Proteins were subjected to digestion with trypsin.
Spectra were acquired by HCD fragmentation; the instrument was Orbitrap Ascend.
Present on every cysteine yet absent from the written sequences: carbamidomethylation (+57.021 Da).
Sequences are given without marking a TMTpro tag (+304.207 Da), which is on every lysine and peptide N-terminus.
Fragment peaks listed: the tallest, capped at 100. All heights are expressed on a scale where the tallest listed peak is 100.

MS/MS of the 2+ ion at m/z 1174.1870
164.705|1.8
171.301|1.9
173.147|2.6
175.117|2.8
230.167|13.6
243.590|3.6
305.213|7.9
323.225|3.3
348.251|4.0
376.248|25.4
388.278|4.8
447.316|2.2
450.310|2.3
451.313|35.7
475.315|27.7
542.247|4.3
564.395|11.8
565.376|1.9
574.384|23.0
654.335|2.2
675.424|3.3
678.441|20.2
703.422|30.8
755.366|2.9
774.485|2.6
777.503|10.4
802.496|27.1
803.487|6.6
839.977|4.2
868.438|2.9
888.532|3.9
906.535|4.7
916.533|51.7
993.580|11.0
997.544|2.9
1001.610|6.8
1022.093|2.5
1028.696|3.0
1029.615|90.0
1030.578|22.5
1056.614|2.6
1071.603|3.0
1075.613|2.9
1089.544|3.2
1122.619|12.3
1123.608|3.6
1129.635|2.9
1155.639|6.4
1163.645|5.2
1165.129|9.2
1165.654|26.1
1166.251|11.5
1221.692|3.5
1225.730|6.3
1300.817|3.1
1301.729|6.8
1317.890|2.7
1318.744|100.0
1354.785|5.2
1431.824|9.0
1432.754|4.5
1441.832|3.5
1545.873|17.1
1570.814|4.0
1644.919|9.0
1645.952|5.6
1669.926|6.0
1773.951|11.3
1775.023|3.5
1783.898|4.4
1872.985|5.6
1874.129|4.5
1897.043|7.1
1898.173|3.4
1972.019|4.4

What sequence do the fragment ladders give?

The neutral mass of the precursor (m/z 1174.1870, 2+) is 2346.359 Da.

y series (read from the C-terminus; start 19.018, water plus a proton):
y1 451.313: +432.295 = K(+304.21)
y2 564.395: +113.082 = L/I
y3 678.441: +114.046 = N
y4 777.503: +99.062 = V
y5 906.535: +129.032 = E
y6 993.580: +87.045 = S
y7 1122.619: +129.039 = E
y8 1221.692: +99.073 = V
y9 1318.744: +97.052 = P
y10 1431.824: +113.080 = L/I
y11 1545.873: +114.049 = N
Last y -> MH+ (whole peptide): 801.49 = unidentified residues

b series, reading in from the N-terminus, initial value a proton (1.007):
b1 376.248: +375.241 = A with the terminal +304.21
b2 475.315: +99.067 = V
b3 574.384: +99.069 = V
b4 703.422: +129.038 = E
b5 802.496: +99.074 = V
b6 916.533: +114.037 = N
b7 1029.615: +113.082 = L/I
b9 1225.730: +196.115 = maybe P + V; order not shown
b10 1354.785: +129.055 = E
b 1669.926: +315.141 = maybe E + W; order not shown
b 1897.043: +227.117 = maybe L/I + N, or Q + V; order not shown
Mass difference, last b ion to MH+ minus H2O: 432.31 = K(+304.21)

The sequence assigned to this spectrum is AVVEVNIPVESEVNLK, and its computed mass is 2346.366 Da. The steps do not tell L from I, so the letters chosen there are not shown by the ladders.

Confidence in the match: confident
Peak labels:
1318.744	y(9)
1029.615	b(7)
916.533	b(6)
451.313	y(1)
703.422	b(4)
475.315	b(2)
802.496	b(5)
1165.654	prec-NH3++
376.248	b(1)
574.384	b(3)
678.441	y(3)
1545.873	y(11)
1122.619	y(7)
564.395	y(2)
1773.951	y(13)
993.580	y(6)
777.503	y(4)
1431.824	y(10)
1644.919	y(12)
305.213	cleaved tag
1897.043	b(15)
1301.729	y(9)-NH3
1225.730	b(9)
1669.926	b(13)
1354.785	b(10)
906.535	y(5)
348.251	a(1)
888.532	y(5)-H2O
1221.692	y(8)
675.424	a(4)
447.316	a(2)